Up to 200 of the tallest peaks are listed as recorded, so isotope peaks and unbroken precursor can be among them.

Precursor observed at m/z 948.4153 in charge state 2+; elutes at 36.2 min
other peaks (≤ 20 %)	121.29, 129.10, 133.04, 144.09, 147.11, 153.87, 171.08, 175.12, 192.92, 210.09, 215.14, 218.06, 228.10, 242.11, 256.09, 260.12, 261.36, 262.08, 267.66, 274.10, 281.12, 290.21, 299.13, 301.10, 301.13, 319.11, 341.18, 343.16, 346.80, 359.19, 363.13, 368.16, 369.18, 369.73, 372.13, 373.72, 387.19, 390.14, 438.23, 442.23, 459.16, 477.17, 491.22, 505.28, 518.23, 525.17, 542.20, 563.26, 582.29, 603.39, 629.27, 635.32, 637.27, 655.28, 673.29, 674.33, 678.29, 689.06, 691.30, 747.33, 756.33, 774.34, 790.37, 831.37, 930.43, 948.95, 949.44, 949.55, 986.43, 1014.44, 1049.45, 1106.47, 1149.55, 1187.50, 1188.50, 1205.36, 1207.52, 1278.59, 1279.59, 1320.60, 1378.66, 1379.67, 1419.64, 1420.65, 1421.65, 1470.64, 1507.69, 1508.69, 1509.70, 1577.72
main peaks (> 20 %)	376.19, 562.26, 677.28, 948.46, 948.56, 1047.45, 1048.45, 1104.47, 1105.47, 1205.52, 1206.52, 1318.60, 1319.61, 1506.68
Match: GC(cam)TASTLTGPC(cam)IDADNSR (confidence 99%)
Modified residues: carbamidomethylation on C2 and carbamidomethylation on C11 | Molecular formula: C73H122N24O31S2 | Precursor error: +0.6 ppm | Share of listed intensity explained: 72% | Backbone bonds with an ion: 14 of 17 | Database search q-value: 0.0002 | Protein match: MAM and LDL-receptor class A domain-containing protein 2-like (LOC116297172, A0A6P8I808) | Position in protein: 6392-6409 | Precursor neutral mass: 1894.816 Da | Order not fixed by the main ion series: G1-C2, P10-C11, N16-S17
Fragment matches: 175.12 [y1]; 376.19 [y3]; 491.22 [y4]; 562.26 [y5]; 677.28 [y6]; 790.37 [y7]; 1047.45 [y9]; 1104.47 [y10]; 1205.52 [y11]; 1318.60 [y12]; 1419.64 [y13]; 1506.68 [y14]; 1577.72 [y15]; 218.06 [b2]; 319.11 [b3]; 390.14 [b4]; 477.17 [b5]; 691.30 [b7]; 1187.50 [y11-H2O]; 301.10 [b3-H2O]; 372.13 [b4-H2O]; 459.16 [b5-H2O]; 673.29 [b7-H2O]; 774.34 [b8-H2O]; 831.37 [b9-H2O]; 215.14 [internal-TL]; 242.11 [internal-TAS-H2O]; 260.12 [internal-TAS]; 262.08 [internal-C(cam)T]; 133.04 [C(cam) immonium]; 563.26 [y5 13C]; 678.29 [y6 13C]; 1048.45 [y9 13C]; 1049.45 [y9 13C2]; 1105.47 [y10 13C]; 1106.47 [y10 13C2]; 1188.50 [y11-H2O 13C]; 1206.52 [y11 13C]; 1207.52 [y11 13C2]; 1319.61 [y12 13C]; 1320.60 [y12 13C2]; 1420.65 [y13 13C]; 1421.65 [y13 13C2]; 1507.69 [y14 13C]; 1508.69 [y14 13C2]; 1509.70 [y14 13C3]

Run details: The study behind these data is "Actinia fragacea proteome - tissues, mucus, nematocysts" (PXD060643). The sample was taken from Actinia fragacea. Recorded for this sample: material: nematocysts; extract: SDT buffer protein extract, trypsin digest. The digestion used trypsin. Instrument | Q Exactive HF.